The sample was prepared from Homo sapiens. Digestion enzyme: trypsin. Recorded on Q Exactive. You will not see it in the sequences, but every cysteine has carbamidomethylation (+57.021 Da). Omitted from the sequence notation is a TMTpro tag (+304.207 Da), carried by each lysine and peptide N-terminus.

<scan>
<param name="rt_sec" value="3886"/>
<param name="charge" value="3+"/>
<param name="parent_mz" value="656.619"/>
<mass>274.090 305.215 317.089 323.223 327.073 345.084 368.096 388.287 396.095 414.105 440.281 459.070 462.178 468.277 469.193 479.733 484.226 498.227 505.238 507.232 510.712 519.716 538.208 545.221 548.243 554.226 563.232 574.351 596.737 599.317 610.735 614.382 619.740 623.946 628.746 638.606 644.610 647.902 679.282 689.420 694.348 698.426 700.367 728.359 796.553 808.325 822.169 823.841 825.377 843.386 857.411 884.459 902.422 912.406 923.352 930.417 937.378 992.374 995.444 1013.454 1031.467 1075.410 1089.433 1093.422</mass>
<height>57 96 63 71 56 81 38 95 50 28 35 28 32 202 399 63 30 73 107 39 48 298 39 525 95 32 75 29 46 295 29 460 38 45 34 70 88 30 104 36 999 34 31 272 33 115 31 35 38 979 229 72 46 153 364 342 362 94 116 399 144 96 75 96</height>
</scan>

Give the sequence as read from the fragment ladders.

The uncharged mass of the precursor at m/z 656.619 (3+) is 1966.835 Da.

In the b series, reading runs from the N-terminus and begins at a proton (1.007):
b1 468.277: +467.270 = Y with the terminal +304.21
b2 599.317: +131.040 = M
b3 728.359: +129.042 = E
b4 843.386: +115.027 = D
b5 930.417: +87.031 = S
b6 1031.467: +101.050 = T
How far from the last b ion to MH+ minus water? 918.36 = a gap, left open

Partial sequence: YMEDST[918.36].

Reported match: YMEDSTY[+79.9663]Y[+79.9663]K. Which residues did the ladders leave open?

918.36: Y[+79.9663]Y[+79.9663]K[+304.2071], 918.361 by calculation
The peptide's calculated mass is 1966.832 Da.

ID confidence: high
Annotated peaks: 694.348 -> y2, 843.386 -> b4, 1013.454 -> b6-H2O, 469.193 -> y3 2+, 937.378 -> y3, 930.417 -> b5, 519.716 -> y4 2+, 599.317 -> b2, 728.359 -> b3, 468.277 -> b1, 912.406 -> b5-H2O, 1031.467 -> b6, 305.215 -> cleaved tag, 345.084 -> TY[+79.9663] internal, 563.232 -> y5 2+, 317.089 -> TY[+79.9663]-CO internal, 327.073 -> TY[+79.9663]-H2O internal, 510.712 -> y4-H2O 2+, 902.422 -> a5, 825.377 -> b4-H2O, 440.281 -> a1, 554.226 -> y5-H2O 2+, 700.367 -> a3